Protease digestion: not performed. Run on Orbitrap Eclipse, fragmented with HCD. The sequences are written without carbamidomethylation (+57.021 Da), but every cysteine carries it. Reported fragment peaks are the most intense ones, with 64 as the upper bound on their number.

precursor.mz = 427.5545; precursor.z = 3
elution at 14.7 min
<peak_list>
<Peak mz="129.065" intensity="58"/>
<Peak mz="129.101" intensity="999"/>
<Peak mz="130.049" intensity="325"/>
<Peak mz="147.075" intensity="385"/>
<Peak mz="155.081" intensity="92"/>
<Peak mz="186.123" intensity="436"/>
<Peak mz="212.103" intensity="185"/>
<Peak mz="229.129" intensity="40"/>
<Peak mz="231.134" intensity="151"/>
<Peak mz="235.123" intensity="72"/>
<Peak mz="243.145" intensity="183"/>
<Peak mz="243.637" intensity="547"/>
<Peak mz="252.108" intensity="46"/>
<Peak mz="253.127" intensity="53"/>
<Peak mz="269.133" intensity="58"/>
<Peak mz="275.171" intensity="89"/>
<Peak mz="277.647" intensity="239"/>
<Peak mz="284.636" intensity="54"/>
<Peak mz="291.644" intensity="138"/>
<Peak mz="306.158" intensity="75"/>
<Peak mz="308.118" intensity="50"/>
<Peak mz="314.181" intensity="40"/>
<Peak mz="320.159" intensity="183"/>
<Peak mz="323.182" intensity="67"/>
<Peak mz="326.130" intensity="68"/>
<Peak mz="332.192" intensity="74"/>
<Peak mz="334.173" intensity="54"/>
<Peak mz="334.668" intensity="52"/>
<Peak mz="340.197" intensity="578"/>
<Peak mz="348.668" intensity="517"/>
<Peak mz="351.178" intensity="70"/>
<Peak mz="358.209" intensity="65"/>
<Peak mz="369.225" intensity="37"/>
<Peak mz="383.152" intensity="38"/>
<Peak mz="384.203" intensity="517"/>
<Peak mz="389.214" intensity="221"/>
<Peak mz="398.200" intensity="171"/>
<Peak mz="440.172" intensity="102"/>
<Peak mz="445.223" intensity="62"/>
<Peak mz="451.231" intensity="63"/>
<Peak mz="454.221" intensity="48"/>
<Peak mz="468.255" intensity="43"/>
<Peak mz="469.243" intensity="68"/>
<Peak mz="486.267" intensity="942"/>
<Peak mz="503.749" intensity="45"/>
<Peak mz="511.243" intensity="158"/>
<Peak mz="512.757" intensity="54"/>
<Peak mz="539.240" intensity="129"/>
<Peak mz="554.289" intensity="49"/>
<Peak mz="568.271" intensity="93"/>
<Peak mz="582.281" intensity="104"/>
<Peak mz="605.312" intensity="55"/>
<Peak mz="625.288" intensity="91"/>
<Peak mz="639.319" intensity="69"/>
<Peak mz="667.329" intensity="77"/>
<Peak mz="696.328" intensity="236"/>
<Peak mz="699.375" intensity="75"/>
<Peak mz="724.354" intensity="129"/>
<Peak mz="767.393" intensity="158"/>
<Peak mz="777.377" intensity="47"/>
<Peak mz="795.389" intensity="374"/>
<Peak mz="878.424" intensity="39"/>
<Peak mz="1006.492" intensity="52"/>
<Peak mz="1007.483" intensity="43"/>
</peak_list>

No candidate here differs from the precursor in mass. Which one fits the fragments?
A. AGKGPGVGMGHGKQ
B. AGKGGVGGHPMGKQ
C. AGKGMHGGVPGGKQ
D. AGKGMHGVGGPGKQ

(C)

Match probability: 0.99
Peak identities:
b2: 129.065
y1-NH3: 130.049
y1: 147.075
int(PG): 155.081
int(GK): 186.123
int(PGG): 212.103
y5-NH3²⁺: 235.123
int(GKG): 243.145
y5²⁺: 243.637
int(HGG): 252.108
y2: 275.171
b6²⁺: 291.644
b4: 314.181
b7²⁺: 320.159
int(GMH): 326.130
y3: 332.192
int(PGGK): 340.197
b8²⁺: 348.668
int(HGGV): 351.178
int(GMHG): 383.152
y4: 389.214
b9²⁺: 398.200
b5: 445.223
int(KGMH): 454.221
y5-NH3: 469.243
y5: 486.267
b12²⁺: 503.749
y11²⁺: 512.757
a6: 554.289
b6: 582.281
y13²⁺: 605.312
b8: 696.328
y8: 699.375
a9: 767.393
b9-H2O: 777.377
b9: 795.389
b12: 1006.492
y11-NH3: 1007.483